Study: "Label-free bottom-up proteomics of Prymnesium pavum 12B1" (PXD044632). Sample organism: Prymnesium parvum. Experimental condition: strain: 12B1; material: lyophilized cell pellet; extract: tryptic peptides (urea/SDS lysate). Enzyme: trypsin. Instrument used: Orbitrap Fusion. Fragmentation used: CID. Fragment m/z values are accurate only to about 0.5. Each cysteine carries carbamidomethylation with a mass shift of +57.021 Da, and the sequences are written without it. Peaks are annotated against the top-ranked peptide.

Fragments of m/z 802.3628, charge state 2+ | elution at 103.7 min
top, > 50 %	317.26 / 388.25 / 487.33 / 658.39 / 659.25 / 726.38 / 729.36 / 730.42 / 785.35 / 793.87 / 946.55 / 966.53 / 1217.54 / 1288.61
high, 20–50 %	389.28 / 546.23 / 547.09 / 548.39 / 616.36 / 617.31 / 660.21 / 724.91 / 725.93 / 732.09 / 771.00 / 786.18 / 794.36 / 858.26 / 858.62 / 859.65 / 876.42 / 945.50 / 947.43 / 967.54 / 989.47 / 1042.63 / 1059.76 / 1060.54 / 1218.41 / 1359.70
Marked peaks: 317.26 y3; 487.33 b5; 616.36 y6; 1042.63 y10-H2O or b11-NH3; 1060.54 y10
Suggested sequence: RSGEGGEEEGALDAAR
How sure: good, 90%
Could also be: none in contention
Mods: none; Precursor mass error: -7.7 ppm; Share of listed intensity explained: 14%; Cleavages seen: 4 of 15